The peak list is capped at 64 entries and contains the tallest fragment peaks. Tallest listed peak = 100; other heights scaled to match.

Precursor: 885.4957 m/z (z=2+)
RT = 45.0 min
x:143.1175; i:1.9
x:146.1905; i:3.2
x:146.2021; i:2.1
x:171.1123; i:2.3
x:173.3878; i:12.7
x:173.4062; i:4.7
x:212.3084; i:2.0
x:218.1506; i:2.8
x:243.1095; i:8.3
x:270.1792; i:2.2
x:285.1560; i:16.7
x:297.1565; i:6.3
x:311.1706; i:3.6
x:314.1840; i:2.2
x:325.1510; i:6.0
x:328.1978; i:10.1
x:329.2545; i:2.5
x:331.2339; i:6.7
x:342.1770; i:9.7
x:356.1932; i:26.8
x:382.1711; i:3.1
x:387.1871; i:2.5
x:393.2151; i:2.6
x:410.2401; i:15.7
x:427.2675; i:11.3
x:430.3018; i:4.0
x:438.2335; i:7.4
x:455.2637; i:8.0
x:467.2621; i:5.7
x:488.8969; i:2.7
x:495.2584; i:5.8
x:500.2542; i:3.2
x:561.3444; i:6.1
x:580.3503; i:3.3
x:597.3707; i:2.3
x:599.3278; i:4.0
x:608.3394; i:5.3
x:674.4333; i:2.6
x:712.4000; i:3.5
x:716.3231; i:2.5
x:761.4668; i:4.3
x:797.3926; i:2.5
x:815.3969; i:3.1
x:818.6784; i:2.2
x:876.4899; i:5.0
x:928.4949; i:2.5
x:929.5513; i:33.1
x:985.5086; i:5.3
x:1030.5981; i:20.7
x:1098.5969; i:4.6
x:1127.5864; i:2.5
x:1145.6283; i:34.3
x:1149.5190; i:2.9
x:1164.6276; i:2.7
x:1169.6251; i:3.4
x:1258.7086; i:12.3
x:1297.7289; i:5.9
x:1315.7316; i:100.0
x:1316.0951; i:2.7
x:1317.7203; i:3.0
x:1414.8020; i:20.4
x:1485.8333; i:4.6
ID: LGNAVGLDTPASLMVLAK
Estimated confidence: 99%
Modified residues: none; Monoisotopic mass: 1768.9757 Da; Error: +0.6 ppm; Bonds covered: 14 of 17; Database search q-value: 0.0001; Organism: Ferrimicrobium acidiphilum; Order not shown by the fragments: L1-G2, P10-A11, A17-K18
Assignments: 143.1175 a2+, 171.1123 b2+, 218.1506 y2+, 243.1095 internal GNA, 270.1792 internal VGL, 285.1560 b3+, 328.1978 a4+, 331.2339 y3+, 342.1770 internal GNAV, 356.1932 b4+, 387.1871 internal GLDT, 427.2675 a5+, 430.3018 y4+, 438.2335 b5-NH3+, 455.2637 b5+, 495.2584 b6-NH3+, 500.2542 internal PASLM, 561.3444 y5+, 599.3278 internal PASLMV, 608.3394 b7-NH3+, 674.4333 y6+, 761.4668 y7+, 876.4899 precursor-H2O++, 929.5513 y9+, 1030.5981 y10+, 1145.6283 y11+, 1258.7086 y12+, 1297.7289 y13-H2O+, 1315.7316 y13+, 1414.8020 y14+, 1485.8333 y15+

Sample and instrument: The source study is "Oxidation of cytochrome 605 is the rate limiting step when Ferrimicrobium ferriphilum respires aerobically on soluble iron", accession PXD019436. This sample is of Ferrimicrobium acidiphilum DSM 19497 origin. Experimental condition: run type: fraction series; strain: DSM 19497; material: cells; fraction: basic reverse phase fraction 02. The protein sample was treated with trypsin for digestion. Fragment spectra were generated by HCD and measured on Orbitrap Fusion.